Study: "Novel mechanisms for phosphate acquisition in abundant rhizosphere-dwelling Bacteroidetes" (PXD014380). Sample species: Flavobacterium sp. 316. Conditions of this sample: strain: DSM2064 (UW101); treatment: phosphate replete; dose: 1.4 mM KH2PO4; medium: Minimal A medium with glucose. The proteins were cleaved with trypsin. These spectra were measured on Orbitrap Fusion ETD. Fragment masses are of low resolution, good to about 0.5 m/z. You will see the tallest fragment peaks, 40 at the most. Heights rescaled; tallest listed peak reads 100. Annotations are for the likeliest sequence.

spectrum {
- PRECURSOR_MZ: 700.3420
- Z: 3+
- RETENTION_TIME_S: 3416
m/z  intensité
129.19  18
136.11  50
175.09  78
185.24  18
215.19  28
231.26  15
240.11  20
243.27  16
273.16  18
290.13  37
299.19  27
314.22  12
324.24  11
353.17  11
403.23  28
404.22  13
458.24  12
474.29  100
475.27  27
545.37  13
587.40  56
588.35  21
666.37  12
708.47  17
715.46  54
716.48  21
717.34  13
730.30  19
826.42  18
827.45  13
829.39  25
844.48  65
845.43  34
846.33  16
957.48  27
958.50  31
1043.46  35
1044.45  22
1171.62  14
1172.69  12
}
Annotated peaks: {"175.09": "y1", "290.13": "y2", "403.23": "y3", "474.29": "y4", "587.40": "y5", "715.46": "y6", "844.48": "y7", "957.48": "y8", "1171.62": "y10", "730.30": "b6", "829.39": "b7", "1043.46": "b9", "273.16": "y2-NH3", "826.42": "y7-H2O", "299.19": "a2", "136.11": "imm(Y)", "475.27": "y4 13C", "588.35": "y5 13C", "716.48": "y6 13C", "845.43": "y7 13C", "1044.45": "b9 13C", "1172.69": "y10 13C"}
Leading candidate: YYGGC(+57.02)EVVDVIEQIAIDR
Assignment confidence: 99%
Mods: carbamidomethylation on C5 | Calculated mass: 2098.0041 Da | Explained intensity: 73% | Cleavages seen: 12 of 17 | Source protein: Serine hydroxymethyltransferase (glyA, A0A444W036) | Measured neutral mass: 2098.004 Da | Residues the ladder does not order: Y1-E6